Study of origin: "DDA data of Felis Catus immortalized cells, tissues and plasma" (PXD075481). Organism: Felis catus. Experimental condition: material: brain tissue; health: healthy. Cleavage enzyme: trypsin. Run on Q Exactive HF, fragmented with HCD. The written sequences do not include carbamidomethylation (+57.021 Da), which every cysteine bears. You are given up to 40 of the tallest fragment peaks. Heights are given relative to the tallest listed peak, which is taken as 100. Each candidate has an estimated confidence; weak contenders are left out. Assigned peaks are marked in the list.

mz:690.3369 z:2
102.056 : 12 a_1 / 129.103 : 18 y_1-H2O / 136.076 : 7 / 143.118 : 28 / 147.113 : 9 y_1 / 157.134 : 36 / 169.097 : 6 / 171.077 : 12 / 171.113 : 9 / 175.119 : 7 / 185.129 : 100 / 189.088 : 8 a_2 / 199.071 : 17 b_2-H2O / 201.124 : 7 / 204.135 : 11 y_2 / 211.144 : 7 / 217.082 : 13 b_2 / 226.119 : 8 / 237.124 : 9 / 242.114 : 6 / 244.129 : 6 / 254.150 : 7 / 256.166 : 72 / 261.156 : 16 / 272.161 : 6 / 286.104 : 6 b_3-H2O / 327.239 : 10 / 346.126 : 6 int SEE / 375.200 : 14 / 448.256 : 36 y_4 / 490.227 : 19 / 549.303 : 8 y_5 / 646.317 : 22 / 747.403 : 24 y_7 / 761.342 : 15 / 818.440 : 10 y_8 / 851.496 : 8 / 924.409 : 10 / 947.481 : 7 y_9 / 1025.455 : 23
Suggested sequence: ESSEEAPTTPFGK (prob. 0.90)
Modifications: none; Molecular formula: C59H90N14O24; Calculated mass: 1378.6252 Da; Precursor error: +24.6 ppm; Matched intensity: 28%; Bond coverage: 8 of 12; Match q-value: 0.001; Protein's organism: Felis catus